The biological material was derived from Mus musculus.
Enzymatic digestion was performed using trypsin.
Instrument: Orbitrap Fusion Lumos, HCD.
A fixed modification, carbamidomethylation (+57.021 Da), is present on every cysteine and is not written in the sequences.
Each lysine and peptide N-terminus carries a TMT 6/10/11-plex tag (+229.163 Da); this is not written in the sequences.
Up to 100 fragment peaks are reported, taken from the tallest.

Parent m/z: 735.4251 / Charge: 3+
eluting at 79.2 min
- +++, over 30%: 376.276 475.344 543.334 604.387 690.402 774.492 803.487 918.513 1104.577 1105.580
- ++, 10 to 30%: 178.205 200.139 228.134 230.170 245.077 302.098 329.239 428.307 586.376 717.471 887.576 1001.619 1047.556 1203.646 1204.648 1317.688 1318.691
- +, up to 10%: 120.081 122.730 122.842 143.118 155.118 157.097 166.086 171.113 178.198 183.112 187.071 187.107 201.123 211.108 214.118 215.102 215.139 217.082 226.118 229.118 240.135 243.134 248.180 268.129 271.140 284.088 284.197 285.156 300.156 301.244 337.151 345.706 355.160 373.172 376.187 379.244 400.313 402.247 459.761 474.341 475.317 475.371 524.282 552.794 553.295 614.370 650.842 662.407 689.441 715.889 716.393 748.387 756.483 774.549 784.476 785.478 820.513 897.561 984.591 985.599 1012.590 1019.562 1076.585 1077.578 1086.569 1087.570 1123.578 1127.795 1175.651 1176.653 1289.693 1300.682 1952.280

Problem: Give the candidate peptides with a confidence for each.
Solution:
#1 VVDFIDEGVNIGLEVK | almost certain, 99%

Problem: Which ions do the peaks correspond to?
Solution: {"376.276": "y1", "475.344": "y2", "604.387": "y3", "717.471": "y4", "774.492": "y5", "887.576": "y6", "1001.619": "y7", "329.239": "b1", "428.307": "b2", "543.334": "b3", "690.402": "b4", "803.487": "b5", "918.513": "b6", "1047.556": "b7", "1104.577": "b8", "1203.646": "b9", "1317.688": "b10", "586.376": "y3-H2O", "756.483": "y5-H2O", "984.591": "y7-NH3", "785.478": "b5-H2O", "1086.569": "b8-H2O", "301.244": "a1", "400.313": "a2", "662.407": "a4", "1019.562": "a7", "1076.585": "a8", "1175.651": "a9", "1289.693": "a10", "143.118": "IG-CO internal", "157.097": "GV internal", "171.113": "IG internal", "187.071": "EG internal", "187.107": "VD-CO internal", "200.139": "NI-CO internal", "201.123": "ID-CO internal", "214.118": "VN internal", "215.102": "VD internal", "215.139": "LE-CO internal", "217.082": "DE-CO internal", "228.134": "NI internal", "229.118": "ID internal", "243.134": "LE internal", "245.077": "DE internal", "271.140": "GVN internal", "284.088": "DEG-H2O internal", "284.197": "IGL internal", "285.156": "NIG internal", "300.156": "GLE internal", "302.098": "DEG internal", "376.187": "DFI internal", "120.081": "imm F", "230.170": "intact tag", "1105.580": "b8 isotope", "1176.653": "a9 isotope", "1204.648": "b9 isotope", "1318.691": "b10 isotope"}

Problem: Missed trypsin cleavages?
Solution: None.

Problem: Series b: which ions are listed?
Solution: b1, b2, b3, b4, b5, b6, b7, b8, b9 and b10.

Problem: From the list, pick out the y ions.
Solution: y1, y2, y3, y4, y5, y6 and y7.

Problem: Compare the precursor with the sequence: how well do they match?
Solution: Calc. m/z 735.4241, error +1.3 ppm.